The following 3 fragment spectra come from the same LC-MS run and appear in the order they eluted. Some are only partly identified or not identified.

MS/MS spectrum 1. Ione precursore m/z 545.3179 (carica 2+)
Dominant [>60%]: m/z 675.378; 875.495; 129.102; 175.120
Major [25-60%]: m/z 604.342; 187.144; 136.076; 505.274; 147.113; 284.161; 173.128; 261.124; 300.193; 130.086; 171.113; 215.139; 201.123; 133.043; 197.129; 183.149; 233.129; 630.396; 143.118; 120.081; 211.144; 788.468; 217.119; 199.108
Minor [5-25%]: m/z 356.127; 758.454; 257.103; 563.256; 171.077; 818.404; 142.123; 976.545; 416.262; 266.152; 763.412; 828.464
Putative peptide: LTSLAVTQTR
Estimated probability: 0.99
Modifications: none
Assignments: y1 = 175.120, y4 = 505.274, y5 = 604.342, y6 = 675.378, y7 = 788.468, y8 = 875.495, y9 = 976.545, b2 = 215.139, b2-18 = 197.129, b3-18 = 284.161, a2 = 187.144

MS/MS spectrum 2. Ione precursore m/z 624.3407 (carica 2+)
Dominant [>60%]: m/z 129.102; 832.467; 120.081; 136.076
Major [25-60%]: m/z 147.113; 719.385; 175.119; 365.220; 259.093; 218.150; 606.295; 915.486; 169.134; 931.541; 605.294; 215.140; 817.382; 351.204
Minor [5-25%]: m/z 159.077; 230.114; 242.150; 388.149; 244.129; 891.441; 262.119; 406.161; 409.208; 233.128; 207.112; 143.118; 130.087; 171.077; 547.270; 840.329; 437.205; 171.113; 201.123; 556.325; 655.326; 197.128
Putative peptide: GTGTVLYNPAVR
Estimated probability: 0.90
Modifications: none
Assignments: y1 = 175.119, y5 = 556.325, y6 = 719.385, y7 = 832.467, y8 = 931.541, b2 = 159.077, immonium Y = 136.076

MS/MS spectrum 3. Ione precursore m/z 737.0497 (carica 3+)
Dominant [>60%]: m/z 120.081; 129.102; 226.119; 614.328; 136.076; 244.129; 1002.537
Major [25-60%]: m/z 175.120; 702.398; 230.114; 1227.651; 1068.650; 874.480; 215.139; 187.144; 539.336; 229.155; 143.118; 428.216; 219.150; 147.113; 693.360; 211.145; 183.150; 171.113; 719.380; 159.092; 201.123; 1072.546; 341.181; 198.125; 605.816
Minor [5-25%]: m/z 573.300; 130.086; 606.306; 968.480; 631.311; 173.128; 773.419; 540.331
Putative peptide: unknown

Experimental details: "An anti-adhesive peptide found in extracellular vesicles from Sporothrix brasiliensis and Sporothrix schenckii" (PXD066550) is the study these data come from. Organism(s): Sporothrix sp. The proteins were cleaved with trypsin. Which instrument and fragmentation? Orbitrap Exploris 480 and HCD.